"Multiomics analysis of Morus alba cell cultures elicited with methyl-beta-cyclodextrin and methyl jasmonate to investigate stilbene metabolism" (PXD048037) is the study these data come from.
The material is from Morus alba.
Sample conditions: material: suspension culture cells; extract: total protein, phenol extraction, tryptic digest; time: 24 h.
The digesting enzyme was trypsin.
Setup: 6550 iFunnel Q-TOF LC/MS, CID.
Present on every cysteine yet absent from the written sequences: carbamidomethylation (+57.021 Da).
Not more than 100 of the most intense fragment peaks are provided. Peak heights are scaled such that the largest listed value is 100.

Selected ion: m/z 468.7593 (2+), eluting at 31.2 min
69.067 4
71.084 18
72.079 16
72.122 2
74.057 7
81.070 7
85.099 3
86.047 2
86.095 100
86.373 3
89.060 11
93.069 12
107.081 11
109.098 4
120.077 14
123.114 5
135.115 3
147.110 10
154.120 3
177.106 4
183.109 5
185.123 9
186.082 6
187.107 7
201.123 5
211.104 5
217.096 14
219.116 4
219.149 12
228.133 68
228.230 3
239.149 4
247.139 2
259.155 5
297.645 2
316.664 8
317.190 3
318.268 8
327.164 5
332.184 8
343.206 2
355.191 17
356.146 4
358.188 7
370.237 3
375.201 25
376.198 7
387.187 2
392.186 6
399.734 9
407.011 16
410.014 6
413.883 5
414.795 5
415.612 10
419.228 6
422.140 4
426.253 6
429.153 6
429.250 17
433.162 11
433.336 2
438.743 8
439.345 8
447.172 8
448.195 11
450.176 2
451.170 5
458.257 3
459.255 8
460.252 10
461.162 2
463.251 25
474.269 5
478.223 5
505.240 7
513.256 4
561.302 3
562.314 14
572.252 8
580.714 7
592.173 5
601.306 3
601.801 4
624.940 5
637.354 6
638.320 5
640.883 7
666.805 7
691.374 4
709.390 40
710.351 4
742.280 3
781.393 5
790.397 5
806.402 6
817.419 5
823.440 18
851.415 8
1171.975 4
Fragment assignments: y1 at 147.110, y4 at 463.251, y5 at 562.314, y6 at 709.390, y6²⁺ at 355.191, y7 at 823.440, b2 at 228.133, b3 at 375.201, b4 at 474.269, b5 at 561.302, b7 at 790.397, y6-H2O at 691.374, y7-NH3 at 806.402, b2-NH3 at 211.104, prec-NH3²⁺ at 460.252, int VS at 187.107, imm. V at 72.079, imm. L/I at 86.095
Best hit: INFVSTQK - near certain
Modifications: none
Chemical formula: C42H69N11O13
Error: -3.8 ppm
Matched intensity: 43%
Bonds covered: 6 of 7
Protein match: NADH dehydrogenase [ubiquinone] iron-sulfur protein 4, mitochondrial (L484_009380, W9RS61)
Order not fixed by the main ion series: T6-Q7